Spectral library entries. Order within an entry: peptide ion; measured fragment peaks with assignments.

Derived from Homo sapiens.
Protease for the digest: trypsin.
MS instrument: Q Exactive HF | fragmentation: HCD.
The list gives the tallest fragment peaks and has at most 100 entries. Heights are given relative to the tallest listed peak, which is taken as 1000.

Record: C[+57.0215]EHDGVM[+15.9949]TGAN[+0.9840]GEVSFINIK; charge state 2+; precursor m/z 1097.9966
164.1866 106, 175.1192 159, 228.1348 244 (internal IN), 235.1076 131 (internal SF), 260.1990 166 (y(2))
357.2139 225 (y(3)-17), 374.2382 517 (y(3)), 427.1388 549 (b(3)), 487.3248 558 (y(4)), 542.1642 225 (b(4))
670.2629 256 (a(6)), 698.2532 1000 (b(6)), 721.4218 255 (y(6)), 845.2863 224 (b(7)), 941.9375 243
953.4419 205 (y(18)^2), 953.9578 222, 1006.5558 856 (y(9)), 1065.9908 516 (precursor-64^2), 1074.3936 508 (b(10))
1089.4927 257 (precursor-17^2), 1121.5891 518 (y(10)), 1122.5773 213, 1189.4083 487 (b(11)), 1249.6234 292 (y(12))
Match probability: 99%

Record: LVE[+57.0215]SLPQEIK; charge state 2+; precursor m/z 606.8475
84.0451 197 (immonium E-18), 84.0815 193 (immonium K-17), 86.0971 1000 (immonium L/I), 91.9017 20, 92.0170 16
101.0714 110 (immonium Q), 102.0555 81 (immonium E), 110.0716 137, 115.0870 39, 120.0810 137
129.1024 401 (y(1)-18), 130.0656 37, 130.0865 91 (y(1)-17), 131.1181 44, 133.0436 21
136.0757 150, 141.0657 60, 141.1019 70, 143.1176 55, 147.1127 155 (y(1))
159.0764 455, 159.0913 96, 169.0973 19, 173.1286 16, 175.1189 123
178.0528 33, 183.1131 75, 184.1079 16, 185.1650 693 (a(2)), 187.1437 17
201.1231 194, 209.0913 65, 210.0258 50, 211.1078 41, 213.1595 151 (b(2))
215.1390 32, 226.1184 284, 228.1353 19, 229.1174 99, 238.0823 39
242.1502 135, 244.1299 86, 246.1806 37, 247.1069 21, 249.1598 19
256.0915 65, 258.1080 35, 258.1448 47, 260.1973 57 (y(2)), 275.0252 18
280.1040 57, 283.1400 19, 286.1404 39, 307.1438 62, 307.6783 81 (y(5)^2)
327.1654 17, 339.2009 17 (internal LPQ), 341.2179 19, 351.1651 16, 353.1848 16
355.1616 290 (internal PQE), 369.1363 16, 369.1774 49, 371.2290 42 (a(3)), 389.2396 48 (y(3))
399.2244 88 (b(3)), 402.2176 21, 412.1984 17, 430.2119 61, 440.2499 43
452.2504 15, 468.2470 174 (b(4)-18), 477.2486 43, 483.2522 16, 486.2538 20 (b(4))
491.7646 38 (y(8)-18^2), 504.2636 20, 517.2390 35, 537.2632 17, 540.2943 19
550.8181 35, 581.3284 20 (b(5)-18), 614.3511 519 (y(5)), 632.3251 51, 666.3098 34
697.4368 206, 727.4406 64 (y(6)), 745.4092 160, 784.4688 226, 814.4675 252 (y(7))
834.4777 21, 855.4734 45, 856.4417 87, 873.4549 54, 925.5013 110
927.4901 17, 970.5492 174, 986.5429 61, 1000.5300 173 (y(8)), 1099.5935 18 (y(9))
Match probability: 90%

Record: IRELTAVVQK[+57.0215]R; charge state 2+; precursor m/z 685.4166
101.0710 107 (immonium Q), 110.0717 404, 112.0871 194 (immonium R-17), 113.0713 111, 115.0868 99
120.0810 350, 129.1023 572, 130.0972 40, 136.0757 284, 141.1024 125
147.1128 121, 149.0446 39, 157.1087 161 (y(1)-18), 158.0923 162 (y(1)-17), 169.1333 57
175.1189 1000 (y(1)), 186.1240 49, 189.1019 40, 197.1289 54, 204.1348 48
216.0985 43, 217.1343 100, 225.0426 117, 234.1231 283, 239.0944 169
253.1657 351 (b(2)-17), 262.1186 110, 270.1924 121 (b(2)), 300.2014 43, 341.0180 102
343.2094 58 (y(2)-17), 355.0688 156, 357.0667 46, 359.0273 376, 360.2351 56 (y(2))
361.0255 153, 376.1978 51, 380.2022 45, 382.2080 184 (b(3)-17), 399.2355 42 (b(3))
429.0892 108, 430.0887 122, 481.2191 41, 508.2485 103, 514.2770 46
515.7280 43, 520.7815 47, 528.9706 52, 548.3142 103, 552.1202 39
566.7699 54, 575.2810 42, 587.3599 58 (y(4)), 602.0848 97, 603.2956 143
616.9249 96, 620.3585 104 (y(10)-17^2), 622.2764 98, 622.3980 45, 623.8076 42
624.2797 55, 627.3552 92, 629.3779 45, 632.3081 620, 655.3996 114
655.7997 41, 662.9080 43, 663.4025 144, 667.8058 120, 668.3030 123
668.3969 45, 676.3171 190, 676.8102 621, 676.9069 498 (precursor-17^2), 677.3008 446
677.4227 265, 681.8295 58, 739.3494 48, 755.4720 44 (a(7)), 757.4611 122 (y(6))
767.3419 40, 783.4649 122 (b(7)), 858.5219 196 (y(7)), 871.4188 54, 873.4512 56
874.4587 107, 882.5312 132 (b(8)), 971.6088 181 (y(8)), 985.4590 52, 1002.4887 94
1010.5909 108 (b(9)), 1027.6184 43, 1050.4615 52, 1100.6443 228 (y(9)), 1126.5964 48
1167.5355 42, 1168.5182 41, 1195.7017 146 (b(10)), 1196.7227 50, 1213.5081 84
Match probability: 90%